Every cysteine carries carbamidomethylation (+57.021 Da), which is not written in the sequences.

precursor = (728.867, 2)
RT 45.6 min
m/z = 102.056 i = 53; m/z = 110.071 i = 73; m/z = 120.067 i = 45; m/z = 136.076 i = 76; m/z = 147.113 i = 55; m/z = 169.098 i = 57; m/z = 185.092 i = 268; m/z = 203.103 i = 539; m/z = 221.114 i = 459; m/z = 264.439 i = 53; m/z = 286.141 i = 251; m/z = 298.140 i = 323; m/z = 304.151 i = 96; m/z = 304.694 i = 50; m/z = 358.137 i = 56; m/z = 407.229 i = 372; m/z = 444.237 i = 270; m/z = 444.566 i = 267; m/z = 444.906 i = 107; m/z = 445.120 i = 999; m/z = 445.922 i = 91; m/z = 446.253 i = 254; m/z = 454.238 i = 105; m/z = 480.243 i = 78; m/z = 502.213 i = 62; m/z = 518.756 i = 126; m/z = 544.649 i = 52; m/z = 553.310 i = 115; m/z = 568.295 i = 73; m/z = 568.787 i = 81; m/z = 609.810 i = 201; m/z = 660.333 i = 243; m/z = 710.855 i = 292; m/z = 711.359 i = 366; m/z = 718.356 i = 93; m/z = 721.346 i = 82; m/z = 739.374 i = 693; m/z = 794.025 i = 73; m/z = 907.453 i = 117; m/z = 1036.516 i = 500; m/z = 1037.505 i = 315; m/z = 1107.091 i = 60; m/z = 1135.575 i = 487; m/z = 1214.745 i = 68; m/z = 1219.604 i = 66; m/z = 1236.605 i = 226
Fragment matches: 120.067 -> y1 +T | 221.114 -> y2 +T | 718.356 -> y7 | 454.238 -> b4 | 553.310 -> b5 +V | 739.374 -> b7 +GE | 907.453 -> b9 +PA | 1036.516 -> b10 +E | 518.756 -> b10++ | 1135.575 -> b11 +V | 568.295 -> b11++ | 1236.605 -> b12 +T | 102.056 -> y1-H2O | 203.103 -> y2-H2O | 304.151 -> y3-H2O | 1219.604 -> b12-NH3 | 609.810 -> b12-H2O++ | 660.333 -> b13-H2O++ | 169.098 -> internal PA | 286.141 -> internal VGE | 298.140 -> internal EPA
Best match: REPAVGEPAEVTTT
Assignment confidence: very high, 99%
Other contenders: n/a
Modified residues: none | Elemental formula: C61H101N17O24 | Monoisotopic mass: 1455.7205 Da | Explained intensity: 52% | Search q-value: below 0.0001 | Protein match: Intercellular adhesion molecule 1 (ICAM1, P05362) | Protein's organism: Homo sapiens | Observed mass: 1455.719 Da | Order not shown by the fragments: R1-A4, G6-E7, P8-A9

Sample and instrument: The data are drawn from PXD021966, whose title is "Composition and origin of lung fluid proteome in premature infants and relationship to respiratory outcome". Sample: Homo sapiens. The sample: material: tracheal aspirate; clinical group: intubated premature infant with lung injury. Proteolysis was carried out with trypsin. The fragmentation method was HCD, and the measurements were made on Q Exactive.